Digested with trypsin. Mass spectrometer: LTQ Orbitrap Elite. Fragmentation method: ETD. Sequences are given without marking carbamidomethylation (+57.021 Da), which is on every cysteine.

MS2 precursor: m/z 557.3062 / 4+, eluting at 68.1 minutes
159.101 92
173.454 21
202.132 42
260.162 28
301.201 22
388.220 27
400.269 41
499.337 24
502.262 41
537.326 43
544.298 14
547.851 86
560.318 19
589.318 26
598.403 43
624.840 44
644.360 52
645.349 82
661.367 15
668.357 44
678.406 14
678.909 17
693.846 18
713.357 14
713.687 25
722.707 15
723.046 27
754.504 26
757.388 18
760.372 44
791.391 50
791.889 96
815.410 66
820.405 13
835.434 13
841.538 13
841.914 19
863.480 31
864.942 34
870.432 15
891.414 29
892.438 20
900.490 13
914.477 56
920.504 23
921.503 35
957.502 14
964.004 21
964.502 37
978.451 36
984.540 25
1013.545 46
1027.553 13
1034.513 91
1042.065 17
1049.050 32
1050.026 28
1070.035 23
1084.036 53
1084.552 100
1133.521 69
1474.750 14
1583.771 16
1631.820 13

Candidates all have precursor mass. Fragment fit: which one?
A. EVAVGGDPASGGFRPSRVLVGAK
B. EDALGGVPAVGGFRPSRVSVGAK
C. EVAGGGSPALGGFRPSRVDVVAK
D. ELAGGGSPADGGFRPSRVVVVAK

D; ELAGGGSPADGGFRPSRVVVVAK.

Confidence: very strong
Explained peaks: 202.132 -> z2, 260.162 -> c2, 301.201 -> z3, 388.220 -> c4, 400.269 -> z4, 499.337 -> z5, 502.262 -> c6, 547.851 -> z10++, 598.403 -> z6, 678.406 -> z13++, 678.909 -> z13++ 13C, 693.846 -> c15++, 754.504 -> z7, 757.388 -> c9, 815.410 -> c17++, 841.538 -> z8, 863.480 -> z17++, 864.942 -> c18++, 914.477 -> c19++, 920.504 -> z19++, 964.004 -> c20++, 964.502 -> c20++ 13C, 984.540 -> z21++, 1013.545 -> c21++, 1133.521 -> c13